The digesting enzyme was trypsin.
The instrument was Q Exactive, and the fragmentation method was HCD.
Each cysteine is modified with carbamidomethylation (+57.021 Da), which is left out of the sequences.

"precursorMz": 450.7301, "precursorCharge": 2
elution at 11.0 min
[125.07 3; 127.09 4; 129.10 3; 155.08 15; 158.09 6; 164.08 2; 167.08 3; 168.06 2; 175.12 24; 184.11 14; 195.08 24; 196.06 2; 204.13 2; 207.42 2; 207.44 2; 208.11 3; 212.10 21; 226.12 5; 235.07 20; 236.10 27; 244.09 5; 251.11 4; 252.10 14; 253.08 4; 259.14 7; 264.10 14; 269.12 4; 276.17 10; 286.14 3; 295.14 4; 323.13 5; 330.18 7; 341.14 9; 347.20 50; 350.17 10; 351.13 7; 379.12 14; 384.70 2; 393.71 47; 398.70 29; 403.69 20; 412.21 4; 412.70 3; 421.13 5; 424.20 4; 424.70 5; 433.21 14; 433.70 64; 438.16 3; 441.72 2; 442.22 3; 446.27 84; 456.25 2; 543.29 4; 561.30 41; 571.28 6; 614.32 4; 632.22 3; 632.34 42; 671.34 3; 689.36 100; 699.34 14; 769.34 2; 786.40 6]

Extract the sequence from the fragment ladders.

Neutral mass 899.446 Da (precursor m/z 450.7301, 2+).

We read the y series from the C-terminus, starting from water plus a proton (19.018):
y1 175.12: +156.10 = R
y2 276.17: +101.05 = T
y3 347.20: +71.03 = A
y4 446.27: +99.07 = V
y5 561.30: +115.03 = D
y6 632.34: +71.04 = A
y7 689.36: +57.02 = G
Between the last y ion and the whole peptide (MH+): 211.09 = possibly N + P

b series, N-terminal residue first, counted from a proton (1.007):
b2 212.10: +211.09 = possibly N + P
b3 269.12: +57.02 = G

These singly charged ions give only part of the sequence: (211.09 Da)GADVATR.

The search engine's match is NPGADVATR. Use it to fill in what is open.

211.09: NP, 211.096 by calculation
Total: 899.446 Da calculated, 899.446 Da from the precursor.

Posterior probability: 0.99
Peak assignments:
689.36 y7+
446.27 y4+
347.20 y3+
393.71 y8++
632.34 y6+
561.30 y5+
195.08 b2-NH3+
175.12 y1+
212.10 b2+
155.08 internal PG
184.11 a2+
252.10 b3-NH3+
276.17 y2+
341.14 internal PGAD
259.14 y2-NH3+
330.18 y3-NH3+
158.09 y1-NH3+
226.12 internal PGA
323.13 b4-NH3+
244.09 internal GAD
269.12 b3+
127.09 internal PG-CO
251.11 b3-H2O+
614.32 y6-H2O+
543.29 y5-H2O+
442.22 prec-NH3++
671.34 y7-H2O+
438.16 b5-NH3+
441.72 prec-H2O++
384.70 y8-H2O++